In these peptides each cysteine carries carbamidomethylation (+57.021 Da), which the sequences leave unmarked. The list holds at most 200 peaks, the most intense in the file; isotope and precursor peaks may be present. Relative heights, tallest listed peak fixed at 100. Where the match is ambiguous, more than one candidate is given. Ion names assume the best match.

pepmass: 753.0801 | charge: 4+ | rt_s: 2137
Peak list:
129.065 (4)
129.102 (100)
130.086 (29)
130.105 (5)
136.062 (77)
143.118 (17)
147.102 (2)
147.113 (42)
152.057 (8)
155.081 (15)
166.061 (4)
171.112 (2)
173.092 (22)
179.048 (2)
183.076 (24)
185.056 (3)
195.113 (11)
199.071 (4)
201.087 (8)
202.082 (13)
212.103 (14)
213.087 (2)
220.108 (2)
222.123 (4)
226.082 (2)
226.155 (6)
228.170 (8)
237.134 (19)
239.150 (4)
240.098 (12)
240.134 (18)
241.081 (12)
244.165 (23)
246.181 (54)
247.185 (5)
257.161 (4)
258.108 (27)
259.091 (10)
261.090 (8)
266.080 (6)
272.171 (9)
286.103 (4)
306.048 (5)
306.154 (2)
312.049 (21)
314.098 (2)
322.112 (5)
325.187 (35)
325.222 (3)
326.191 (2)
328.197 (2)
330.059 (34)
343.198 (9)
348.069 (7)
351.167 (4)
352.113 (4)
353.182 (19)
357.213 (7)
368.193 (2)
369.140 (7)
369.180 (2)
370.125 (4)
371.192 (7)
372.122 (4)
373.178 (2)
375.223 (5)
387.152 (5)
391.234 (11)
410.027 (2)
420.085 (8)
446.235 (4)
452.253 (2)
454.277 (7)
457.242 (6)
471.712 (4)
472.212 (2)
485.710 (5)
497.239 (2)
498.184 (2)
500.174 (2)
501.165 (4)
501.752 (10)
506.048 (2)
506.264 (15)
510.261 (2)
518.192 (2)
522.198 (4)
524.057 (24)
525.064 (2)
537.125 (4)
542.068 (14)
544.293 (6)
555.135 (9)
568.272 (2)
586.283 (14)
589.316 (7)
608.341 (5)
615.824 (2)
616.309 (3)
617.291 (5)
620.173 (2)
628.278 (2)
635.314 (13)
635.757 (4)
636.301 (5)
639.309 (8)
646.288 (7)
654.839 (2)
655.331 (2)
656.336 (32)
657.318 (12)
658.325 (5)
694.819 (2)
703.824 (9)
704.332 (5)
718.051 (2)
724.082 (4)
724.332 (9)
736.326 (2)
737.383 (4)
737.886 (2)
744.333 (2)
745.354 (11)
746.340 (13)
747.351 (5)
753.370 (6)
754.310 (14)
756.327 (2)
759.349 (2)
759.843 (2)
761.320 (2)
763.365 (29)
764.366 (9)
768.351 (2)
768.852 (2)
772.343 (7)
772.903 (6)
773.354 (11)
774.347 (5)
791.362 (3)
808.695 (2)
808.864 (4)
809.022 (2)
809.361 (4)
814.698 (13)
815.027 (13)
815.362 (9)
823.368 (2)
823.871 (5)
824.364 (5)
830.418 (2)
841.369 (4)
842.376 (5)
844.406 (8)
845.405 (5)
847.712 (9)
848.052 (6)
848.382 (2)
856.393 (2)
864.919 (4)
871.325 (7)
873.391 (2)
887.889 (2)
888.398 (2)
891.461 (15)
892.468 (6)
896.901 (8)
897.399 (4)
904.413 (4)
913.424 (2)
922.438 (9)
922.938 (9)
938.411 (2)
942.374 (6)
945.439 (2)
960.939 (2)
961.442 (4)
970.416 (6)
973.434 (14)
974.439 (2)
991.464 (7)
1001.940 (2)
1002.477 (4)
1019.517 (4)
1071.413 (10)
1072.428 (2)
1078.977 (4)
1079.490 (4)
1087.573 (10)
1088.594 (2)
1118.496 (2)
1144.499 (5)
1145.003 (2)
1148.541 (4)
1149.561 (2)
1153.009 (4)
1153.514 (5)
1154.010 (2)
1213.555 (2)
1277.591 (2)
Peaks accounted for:
147.11 y1
246.18 y2
375.22 y3
506.26 y4
763.37 y6
891.46 y7
446.24 y7++
1019.52 y8
510.26 y8++
639.31 y10++
703.82 y11++
768.35 y12++
896.90 y14++
960.94 y15++
1118.50 y18++
201.09 b2
258.11 b3
371.19 b4
129.10 y1-H2O
130.09 y1-NH3
228.17 y2-H2O
357.21 y3-H2O
617.29 y5-H2O
745.35 y6-H2O
746.34 y6-NH3
373.18 y6-H2O++
501.75 y8-NH3++
694.82 y11-H2O++
759.35 y12-H2O++
823.37 y13-H2O++
823.87 y13-NH3++
887.89 y14-H2O++
1153.01 y19-H3PO4++
183.08 b2-H2O
240.10 b3-H2O
353.18 b4-H2O
452.25 b5-H2O
791.36 b8-H3PO4
942.37 b9-H2O
1071.41 b10-H2O
173.09 a2
343.20 a4
369.14 internal EQE-H2O
387.15 internal EQE
518.19 internal QEME
130.11 y1-H2O M+1
247.19 y2 M+1
704.33 y11++ M+1
764.37 y6 M+1
768.85 y12++ M+1
888.40 y14-H2O++ M+1
892.47 y7 M+1
897.40 y14++ M+1
961.44 y15++ M+1
1153.51 y19-H3PO4++ M+1
1154.01 y19-H3PO4++ M+2
Rank 1: EAGIVHS[+79.9663]DAEKEQEEEEQKQEMEVK
Probability correct: 0.99
Mass error: -1.5 ppm
Cleavages seen: 16 of 24
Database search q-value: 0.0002
Protein's organism: Mus musculus
Neutral mass: 3008.291 Da

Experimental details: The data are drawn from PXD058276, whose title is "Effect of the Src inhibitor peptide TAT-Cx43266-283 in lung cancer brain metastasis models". Species of origin: Mus musculus. Enzyme: trypsin. Mass spectrometer used: Q Exactive.